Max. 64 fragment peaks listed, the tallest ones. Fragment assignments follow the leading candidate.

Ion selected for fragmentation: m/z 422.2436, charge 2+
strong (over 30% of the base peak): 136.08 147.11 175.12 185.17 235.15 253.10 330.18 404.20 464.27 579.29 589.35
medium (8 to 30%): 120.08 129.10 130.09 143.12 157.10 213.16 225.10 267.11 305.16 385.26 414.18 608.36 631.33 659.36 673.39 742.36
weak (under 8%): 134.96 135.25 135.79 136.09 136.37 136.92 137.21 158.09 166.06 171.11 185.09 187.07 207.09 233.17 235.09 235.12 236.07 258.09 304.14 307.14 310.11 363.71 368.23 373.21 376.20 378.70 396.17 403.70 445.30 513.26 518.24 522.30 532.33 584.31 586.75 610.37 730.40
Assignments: {"y1 +K": 147.11, "y2 +C(cam)": 307.14, "y3 +P": 404.20, "y4 +N": 518.24, "y5 +L": 631.33, "y6 +V": 730.40, "b2 +IV": 213.16, "y1-H2O": 129.10, "y1-NH3": 130.09, "a2": 185.17}
Matches: {"IVLNPC(cam)K": "firm, 99%"}
Modified residues: carbamidomethylation on C6
Mass error: +5.0 ppm
Bond coverage: 6 of 6
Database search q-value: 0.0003

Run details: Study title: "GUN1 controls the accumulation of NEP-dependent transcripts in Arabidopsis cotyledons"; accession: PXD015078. The sample analysed here came from Arabidopsis thaliana. Recorded for this sample: strain: Col-0; genotype: wild type; material: seedlings (cotyledons); treatment: lincomycin; time: 6 days after sowing; extract: soluble protein fraction. Digestion protease: trypsin. The instrument was Q Exactive.